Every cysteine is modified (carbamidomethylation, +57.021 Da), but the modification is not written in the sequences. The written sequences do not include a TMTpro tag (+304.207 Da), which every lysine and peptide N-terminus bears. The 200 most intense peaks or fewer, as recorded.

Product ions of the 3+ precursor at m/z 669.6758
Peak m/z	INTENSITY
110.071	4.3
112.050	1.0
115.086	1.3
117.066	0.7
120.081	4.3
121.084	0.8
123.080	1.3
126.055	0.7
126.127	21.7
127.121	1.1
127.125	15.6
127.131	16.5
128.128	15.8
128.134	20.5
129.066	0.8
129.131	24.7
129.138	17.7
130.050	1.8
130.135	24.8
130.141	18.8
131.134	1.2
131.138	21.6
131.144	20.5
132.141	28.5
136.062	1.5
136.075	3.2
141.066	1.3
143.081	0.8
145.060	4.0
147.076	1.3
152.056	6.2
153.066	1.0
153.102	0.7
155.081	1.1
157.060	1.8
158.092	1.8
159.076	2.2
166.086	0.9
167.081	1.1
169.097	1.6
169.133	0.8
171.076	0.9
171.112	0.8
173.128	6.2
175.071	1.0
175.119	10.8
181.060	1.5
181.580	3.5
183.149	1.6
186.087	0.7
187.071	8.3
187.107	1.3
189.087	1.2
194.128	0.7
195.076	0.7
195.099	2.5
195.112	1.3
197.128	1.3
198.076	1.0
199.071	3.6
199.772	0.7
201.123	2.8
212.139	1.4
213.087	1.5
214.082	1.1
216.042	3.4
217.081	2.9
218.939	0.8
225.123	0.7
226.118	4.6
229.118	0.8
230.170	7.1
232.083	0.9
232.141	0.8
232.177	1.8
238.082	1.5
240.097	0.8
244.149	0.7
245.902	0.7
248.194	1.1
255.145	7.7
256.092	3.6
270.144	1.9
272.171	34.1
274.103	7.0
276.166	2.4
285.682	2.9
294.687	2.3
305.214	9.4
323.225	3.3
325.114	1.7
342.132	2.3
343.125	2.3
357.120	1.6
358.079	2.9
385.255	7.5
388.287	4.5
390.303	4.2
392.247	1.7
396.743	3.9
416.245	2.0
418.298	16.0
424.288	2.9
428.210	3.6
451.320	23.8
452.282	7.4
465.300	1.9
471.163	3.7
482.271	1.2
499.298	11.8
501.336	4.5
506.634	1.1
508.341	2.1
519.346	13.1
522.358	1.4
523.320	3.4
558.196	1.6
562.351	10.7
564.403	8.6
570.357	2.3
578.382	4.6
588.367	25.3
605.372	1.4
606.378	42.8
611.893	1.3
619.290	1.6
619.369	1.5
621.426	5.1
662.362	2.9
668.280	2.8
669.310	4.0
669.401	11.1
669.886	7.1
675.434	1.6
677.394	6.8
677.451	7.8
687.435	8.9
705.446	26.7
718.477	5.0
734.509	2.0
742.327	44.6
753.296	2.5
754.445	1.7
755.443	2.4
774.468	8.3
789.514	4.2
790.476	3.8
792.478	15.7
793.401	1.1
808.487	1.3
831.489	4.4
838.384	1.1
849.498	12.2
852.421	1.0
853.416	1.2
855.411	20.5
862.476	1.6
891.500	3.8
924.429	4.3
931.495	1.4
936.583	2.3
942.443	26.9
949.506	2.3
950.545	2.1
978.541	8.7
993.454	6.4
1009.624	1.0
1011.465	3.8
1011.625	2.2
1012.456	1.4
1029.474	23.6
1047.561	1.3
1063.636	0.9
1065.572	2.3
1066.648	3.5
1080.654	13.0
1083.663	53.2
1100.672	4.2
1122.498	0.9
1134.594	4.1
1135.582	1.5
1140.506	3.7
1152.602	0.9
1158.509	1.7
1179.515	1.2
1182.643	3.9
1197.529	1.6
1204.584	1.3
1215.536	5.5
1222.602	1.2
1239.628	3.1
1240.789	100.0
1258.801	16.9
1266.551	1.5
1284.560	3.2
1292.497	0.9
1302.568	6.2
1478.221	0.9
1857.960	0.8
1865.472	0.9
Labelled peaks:
mz,ion
175.12,y1 +R
272.17,y2 +P
385.26,y3 +L
499.30,y4 +N
742.33,y5 +Y[+79.9663]
855.41,y6 +L
428.21,y6++
942.44,y7 +S
1029.47,y8 +S
1158.51,y9 +E
1215.54,y10 +G
1302.57,y11 +S
418.30,b1 +L
519.35,b2 +T
606.38,b3 +S
705.45,b4 +V
792.48,b5 +S
849.50,b6 +G
978.54,b7 +E
1065.57,b8 +S
1152.60,b9 +S
158.09,y1-NH3
255.15,y2-NH3
482.27,y4-NH3
838.38,y6-NH3
924.43,y7-H2O
1011.47,y8-H2O
1140.51,y9-H2O
1197.53,y10-H2O
1284.56,y11-H2O
501.34,b2-H2O
588.37,b3-H2O
687.44,b4-H2O
774.47,b5-H2O
831.49,b6-H2O
1047.56,b8-H2O
1134.59,b9-H2O
390.30,a1
578.38,a3
677.45,a4
950.55,a7
117.07,int. SG-CO
145.06,int. SG
147.08,int. SS-CO
157.06,int. SS-H2O
159.08,int. GE-CO
169.10,int. SV-H2O
171.08,int. TS-H2O
173.13,int. SL-CO
175.07,int. SS
187.07,int. GE
187.11,int. SV
189.09,int. TS
199.07,int. ES-H2O
201.12,int. SL
217.08,int. ES
256.09,int. SGE-H2O
274.10,int. SGE
357.12,int. LY[+79.9663]
358.08,int. Y[+79.9663]N
471.16,int. LY[+79.9663]N
558.20,int. SLY[+79.9663]N
136.08,imm. Y
216.04,imm. Y(ph)
305.21,tag ion
126.13,reporter ion
127.12,reporter ion
127.13,reporter ion
127.13,reporter ion
128.13,reporter ion
128.13,reporter ion
129.13,reporter ion
129.14,reporter ion
130.14,reporter ion
130.14,reporter ion
131.13,reporter ion
131.14,reporter ion
131.14,reporter ion
132.14,reporter ion
Ranked matches:
* LTSVSGESSLY[+79.9663]NLPR (0.99)
Modifications: phosphorylation on Y11
Mass error: +0.5 ppm
Cleavages seen: 14 of 14
Neutral mass: 2006.006 Da
Residues the ladder does not order: none

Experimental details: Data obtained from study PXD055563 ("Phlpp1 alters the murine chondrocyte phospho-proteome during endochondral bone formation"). organism=Mus musculus. The protein sample was treated with trypsin for digestion. Acquisition instrument: Orbitrap Fusion Lumos.